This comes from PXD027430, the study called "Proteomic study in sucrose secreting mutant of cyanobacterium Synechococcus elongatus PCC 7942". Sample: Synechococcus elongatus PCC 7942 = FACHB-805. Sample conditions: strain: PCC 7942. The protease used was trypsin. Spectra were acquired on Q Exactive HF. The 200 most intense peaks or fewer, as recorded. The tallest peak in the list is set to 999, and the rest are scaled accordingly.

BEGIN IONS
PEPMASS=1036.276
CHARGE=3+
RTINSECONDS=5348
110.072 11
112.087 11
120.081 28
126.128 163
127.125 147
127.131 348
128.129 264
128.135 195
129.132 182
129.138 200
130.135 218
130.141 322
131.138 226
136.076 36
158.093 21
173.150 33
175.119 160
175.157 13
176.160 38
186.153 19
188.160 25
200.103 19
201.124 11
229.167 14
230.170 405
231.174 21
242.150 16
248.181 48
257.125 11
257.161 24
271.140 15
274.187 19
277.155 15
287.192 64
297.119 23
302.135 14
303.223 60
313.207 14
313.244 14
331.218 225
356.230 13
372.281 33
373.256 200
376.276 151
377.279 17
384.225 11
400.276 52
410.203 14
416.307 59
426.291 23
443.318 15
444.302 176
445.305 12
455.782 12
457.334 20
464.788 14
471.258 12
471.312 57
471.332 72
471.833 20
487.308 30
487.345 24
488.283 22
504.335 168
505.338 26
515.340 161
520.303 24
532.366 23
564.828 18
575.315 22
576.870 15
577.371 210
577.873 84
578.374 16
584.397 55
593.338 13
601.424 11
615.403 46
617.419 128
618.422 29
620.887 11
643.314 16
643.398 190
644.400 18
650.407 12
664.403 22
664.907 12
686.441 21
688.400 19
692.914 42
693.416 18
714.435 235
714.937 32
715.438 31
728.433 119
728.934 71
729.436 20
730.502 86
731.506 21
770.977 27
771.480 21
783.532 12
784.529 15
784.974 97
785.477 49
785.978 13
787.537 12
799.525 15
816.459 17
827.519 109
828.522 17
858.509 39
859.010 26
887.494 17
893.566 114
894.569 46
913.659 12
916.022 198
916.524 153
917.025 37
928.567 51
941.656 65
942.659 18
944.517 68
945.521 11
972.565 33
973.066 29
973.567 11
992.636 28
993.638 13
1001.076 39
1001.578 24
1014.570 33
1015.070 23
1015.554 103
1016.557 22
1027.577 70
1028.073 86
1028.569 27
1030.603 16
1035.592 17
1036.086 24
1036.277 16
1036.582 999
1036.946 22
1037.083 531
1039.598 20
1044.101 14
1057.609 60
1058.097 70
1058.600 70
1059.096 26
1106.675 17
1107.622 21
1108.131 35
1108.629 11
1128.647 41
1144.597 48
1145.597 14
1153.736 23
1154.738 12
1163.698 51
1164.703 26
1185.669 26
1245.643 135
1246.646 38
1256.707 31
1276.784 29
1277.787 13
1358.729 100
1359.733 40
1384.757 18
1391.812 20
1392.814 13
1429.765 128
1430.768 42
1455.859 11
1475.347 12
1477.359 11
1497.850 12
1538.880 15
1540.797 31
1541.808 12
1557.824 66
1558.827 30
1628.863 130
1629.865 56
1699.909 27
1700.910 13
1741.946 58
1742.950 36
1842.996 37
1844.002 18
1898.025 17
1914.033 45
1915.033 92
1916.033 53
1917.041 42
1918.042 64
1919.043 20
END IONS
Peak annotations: y1 +K[+229.1629] 376.28 | y2 +Q 504.34 | y3 +I 617.42 | y4 +L 730.50 | y5 +Y 893.57 | y6 +V 992.64 | y7 +N 1106.68 | y8 +G 1163.70 | y9 +L 1276.78 | y10 +D 1391.81 | y11 +F 1538.88 | b1 +[+229.1629]-G 287.19 | b2 +L 400.28 | b3 +A 471.31 | b4 +I 584.40 | b5 +K[+229.1629] 941.66 | b5^2 471.33 | b7 +PD 1153.74 | b7^2 577.37 | b8^2 +S 620.89 | b9^2 +S 664.40 | b10^2 +G 692.91 | b11 +A 1455.86 | b11^2 728.43 | b12^2 +L 784.97 | b13^2 +F 858.51 | b14^2 +D 916.02 | b15^2 +L 972.57 | b16^2 +G 1001.08 | b17^2 +N 1058.10 | b18^2 +V 1107.62 | y2-NH3 487.31 | a2 372.28 | a3 443.32 | a5 913.66 | precursor-NH3^3 1030.60 | precursor^3 1036.28 | GAL internal 242.15 | GNV internal 271.14 | LGNV internal 384.23 | imm(F) 120.08 | imm(Y) 136.08 | cleaved tag 230.17 | reporter ion 126.13 | reporter ion 127.13 | reporter ion 127.13 | reporter ion 128.13 | reporter ion 128.14 | reporter ion 129.13 | reporter ion 129.14 | reporter ion 130.14 | reporter ion 130.14 | reporter ion 131.14 | cleaved tag isotope 231.17 | y1 isotope 377.28 | b5^2 isotope 471.83 | y2 isotope 505.34 | b7^2 isotope 577.87 | b7^2 2nd isotope 578.37 | y3 isotope 618.42 | b9^2 isotope 664.91 | b10^2 isotope 693.42 | b11^2 isotope 728.93 | b11^2 2nd isotope 729.44 | y4 isotope 731.51 | b12^2 isotope 785.48 | b12^2 2nd isotope 785.98 | b13^2 isotope 859.01 | y5 isotope 894.57 | b14^2 isotope 916.52 | b14^2 2nd isotope 917.03 | b5 isotope 942.66 | b15^2 isotope 973.07 | b15^2 2nd isotope 973.57 | y6 isotope 993.64 | b16^2 isotope 1001.58 | b17^2 isotope 1058.60 | b17^2 2nd isotope 1059.10 | b18^2 isotope 1108.13 | b18^2 2nd isotope 1108.63 | b7 isotope 1154.74 | y8 isotope 1164.70 | y9 isotope 1277.79 | y10 isotope 1392.81
Suggested sequence: [+229.1629]-GLAIK[+229.1629]PDSSGALFDLGNVYLIQK[+229.1629]
Posterior probability: 0.99
Modifications: a TMT 6/10/11-plex tag on the N-terminus, a TMT 6/10/11-plex tag on K5 and a TMT 6/10/11-plex tag on K23; Formula: C135[13C]12H239N30[15N]3O39; Monoisotopic mass: 3105.8047 Da; Cleavages seen: 21 of 22; Taxon: Synechococcus elongatus; Order not shown by the fragments: P6-D7
Likely co-fragmented peptide: [+229.1629]-TIAQALTEAGAQLSDVVR (2+, m/z 1036.58): y1 175.12 | y2 274.19 | y3 373.26 | b2 444.30 | y4 488.28 | b3 515.34 | y5 575.32 | b4 643.40 | y6 688.40 | b5 714.44 | y7 816.46 | b6 827.52 | y8 887.49 | b7 928.57 | y9 944.52 | y10 1015.55 | b8 1057.61 | b9 1128.65 | y11 1144.60 | b10 1185.67 | y12 1245.64 | b11 1256.71 | y13 1358.73 | b12 1384.76 | y14 1429.77 | b13 1497.85 | y15 1557.82 | y16 1628.86 | b15 1699.91 | y17 1741.95